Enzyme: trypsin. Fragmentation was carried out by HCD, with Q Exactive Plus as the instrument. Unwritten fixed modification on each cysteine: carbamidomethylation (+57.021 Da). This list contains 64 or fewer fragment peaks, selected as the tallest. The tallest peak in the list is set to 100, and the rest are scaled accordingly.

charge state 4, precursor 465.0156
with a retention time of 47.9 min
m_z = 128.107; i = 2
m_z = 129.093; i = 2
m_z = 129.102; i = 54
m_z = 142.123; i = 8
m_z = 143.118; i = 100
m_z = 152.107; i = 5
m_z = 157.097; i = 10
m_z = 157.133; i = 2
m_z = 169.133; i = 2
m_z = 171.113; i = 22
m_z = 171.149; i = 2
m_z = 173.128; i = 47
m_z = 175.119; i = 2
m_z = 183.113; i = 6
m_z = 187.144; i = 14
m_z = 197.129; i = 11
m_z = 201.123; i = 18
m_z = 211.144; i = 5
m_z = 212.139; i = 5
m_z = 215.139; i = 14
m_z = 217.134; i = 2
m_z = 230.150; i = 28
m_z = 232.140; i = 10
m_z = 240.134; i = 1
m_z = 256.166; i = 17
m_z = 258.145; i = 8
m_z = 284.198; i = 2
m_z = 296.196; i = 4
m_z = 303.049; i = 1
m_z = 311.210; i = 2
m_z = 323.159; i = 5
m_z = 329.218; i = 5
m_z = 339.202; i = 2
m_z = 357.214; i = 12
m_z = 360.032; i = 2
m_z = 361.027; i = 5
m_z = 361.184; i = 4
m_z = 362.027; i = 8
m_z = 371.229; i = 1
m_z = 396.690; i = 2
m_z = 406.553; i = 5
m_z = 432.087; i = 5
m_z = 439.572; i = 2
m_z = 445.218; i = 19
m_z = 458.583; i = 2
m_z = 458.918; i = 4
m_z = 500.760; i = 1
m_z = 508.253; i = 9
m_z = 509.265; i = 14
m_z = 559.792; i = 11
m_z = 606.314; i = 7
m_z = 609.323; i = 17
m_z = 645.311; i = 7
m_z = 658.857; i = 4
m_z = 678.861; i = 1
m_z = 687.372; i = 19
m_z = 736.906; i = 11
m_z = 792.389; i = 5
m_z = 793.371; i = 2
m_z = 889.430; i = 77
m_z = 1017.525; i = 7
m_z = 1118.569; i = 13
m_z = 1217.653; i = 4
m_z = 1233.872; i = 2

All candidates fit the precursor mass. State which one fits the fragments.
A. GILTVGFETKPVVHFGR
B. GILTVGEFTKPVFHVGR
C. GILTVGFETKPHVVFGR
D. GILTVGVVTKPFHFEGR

D: GILTVGVVTKPFHFEGR. The b and y ions that match come to 9 for A, 9 for B, 9 for C and 24 for D.

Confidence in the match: 0.99
Matched peaks:
a_2 143.118
y_7 889.430
internal VG-CO 129.102
internal TV-CO 173.128
internal TK 230.150
b_2 171.113
y_12++ 687.372
y_7++ 445.218
internal TV 201.123
internal VGV 256.166
y_10++ 609.323
internal LT 215.139
internal LT-CO 187.144
y_8++ 509.265
y_9 1118.569
internal TVGV 357.214
internal LT-H2O 197.129
y_9++ 559.792
y_13++ 736.906
y_2 232.140
internal VG 157.097
y_4 508.253
internal TVG 258.145
y_8 1017.525
y_5 645.311
internal TV-H2O 183.113
y_5++ 323.159
internal VTK 329.218
internal TK-H2O 212.139
y_6 792.389
y_10+++ 406.553
y_11++ 658.857
y_3 361.184
y_10 1217.653
y_1 175.119
y_12+++ 458.583
y_6++ 396.690
y_11+++ 439.572
internal VTK-H2O 311.210
b_3 284.198
internal TVG-H2O 240.134
y_12-NH3++ 678.861
internal LTVG 371.229
y_8-NH3++ 500.760